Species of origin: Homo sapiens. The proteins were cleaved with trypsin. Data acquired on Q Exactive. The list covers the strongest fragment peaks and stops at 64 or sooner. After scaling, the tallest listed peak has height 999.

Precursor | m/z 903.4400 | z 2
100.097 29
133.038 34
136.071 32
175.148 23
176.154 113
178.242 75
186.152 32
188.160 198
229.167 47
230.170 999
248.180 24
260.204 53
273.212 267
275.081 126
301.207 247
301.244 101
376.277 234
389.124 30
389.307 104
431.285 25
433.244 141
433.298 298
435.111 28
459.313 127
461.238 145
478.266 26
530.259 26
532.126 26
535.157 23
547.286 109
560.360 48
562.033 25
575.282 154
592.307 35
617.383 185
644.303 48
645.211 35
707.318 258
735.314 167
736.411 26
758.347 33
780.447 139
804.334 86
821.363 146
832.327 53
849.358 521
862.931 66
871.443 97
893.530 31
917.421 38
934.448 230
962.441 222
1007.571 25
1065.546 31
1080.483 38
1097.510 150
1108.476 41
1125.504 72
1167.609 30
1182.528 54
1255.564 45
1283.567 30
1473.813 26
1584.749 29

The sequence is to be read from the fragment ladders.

The precursor is at m/z 903.4400, its charge is 2+, and its neutral mass is 1804.865 Da.

b ladder (N-terminus first), start = proton (1.007):
b1 301.207: +300.200 = A with the terminal +229.16
b2 461.238: +160.031 = C(+57.02)
b3 575.282: +114.044 = N
b4 735.314: +160.032 = C(+57.02)
b5 849.358: +114.044 = N
b6 962.441: +113.083 = L/I
b7 1125.504: +163.063 = Y
b8 1182.528: +57.024 = G
b9 1283.567: +101.039 = T
MH+ less water exceeds the last b ion by 504.30, corresponding to a gap consistent with K(+229.16) + M(+15.99)

Together the steps give [+229.1629]-AC[+57.0215]NC[+57.0215]NLYGT<gap 504.30>, with each open stretch written as its mass. Mass does not tell L from I, so L stands for either.

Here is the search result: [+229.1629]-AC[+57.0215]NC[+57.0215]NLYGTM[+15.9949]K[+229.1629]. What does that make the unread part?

504.30 = M[+15.9949]K[+229.1629] (calculated 504.293)
Total: 1804.868 Da calculated, 1804.865 Da from the precursor.

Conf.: 0.99
Ions assigned: 230.170: intact tag, 273.212: a1+, 301.207: b1+, 376.277: y1+, 389.124: internal NC[+57.0215]N, 433.244: a2+, 435.111: internal C[+57.0215]NC[+57.0215], 459.313: y2-CH4SO+, 461.238: b2+, 547.286: a3+, 560.360: y3-CH4SO+, 575.282: b3+, 617.383: y4-CH4SO+, 707.318: a4+, 735.314: b4+, 780.447: y5-CH4SO+, 821.363: a5+, 832.327: b5-NH3+, 849.358: b5+, 871.443: p-CH4SO++, 893.530: y6-CH4SO+, 934.448: a6+, 962.441: b6+, 1007.571: y7-CH4SO+, 1097.510: a7+, 1108.476: b7-NH3+, 1125.504: b7+, 1167.609: y8-CH4SO+, 1182.528: b8+, 1283.567: b9+